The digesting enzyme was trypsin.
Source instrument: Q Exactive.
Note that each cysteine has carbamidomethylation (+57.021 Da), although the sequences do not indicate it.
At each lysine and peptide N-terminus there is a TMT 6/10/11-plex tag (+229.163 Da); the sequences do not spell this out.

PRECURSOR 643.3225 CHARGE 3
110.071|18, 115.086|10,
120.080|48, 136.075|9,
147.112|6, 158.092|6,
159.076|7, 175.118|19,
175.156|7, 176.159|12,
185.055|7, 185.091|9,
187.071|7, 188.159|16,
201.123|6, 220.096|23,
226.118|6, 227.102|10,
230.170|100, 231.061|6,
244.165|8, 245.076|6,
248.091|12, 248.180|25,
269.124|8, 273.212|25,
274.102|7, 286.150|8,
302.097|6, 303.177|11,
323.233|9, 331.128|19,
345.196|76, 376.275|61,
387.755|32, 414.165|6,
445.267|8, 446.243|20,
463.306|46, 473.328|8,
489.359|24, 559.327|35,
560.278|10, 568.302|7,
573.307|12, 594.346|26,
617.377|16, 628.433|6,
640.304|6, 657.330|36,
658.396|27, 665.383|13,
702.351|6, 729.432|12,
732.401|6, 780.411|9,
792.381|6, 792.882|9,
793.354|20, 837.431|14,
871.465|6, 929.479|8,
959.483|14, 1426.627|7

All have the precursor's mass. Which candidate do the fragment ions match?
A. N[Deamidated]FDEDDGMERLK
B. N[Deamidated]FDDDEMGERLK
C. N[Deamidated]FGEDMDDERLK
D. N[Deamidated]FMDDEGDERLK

C; N[Deamidated]FGEDMDDERLK.

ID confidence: 99%
Peaks accounted for: 376.28 y1 | 489.36 y2 | 323.23 y3++ | 387.76 y4++ | 445.27 y5++ | 568.30 y7++ | 792.38 y11++ | 345.20 b1 | 793.35 b5 | 628.43 y3-NH3 | 302.10 internal GED | 120.08 F immonium | 230.17 cleaved tag | 792.88 y11++ iso1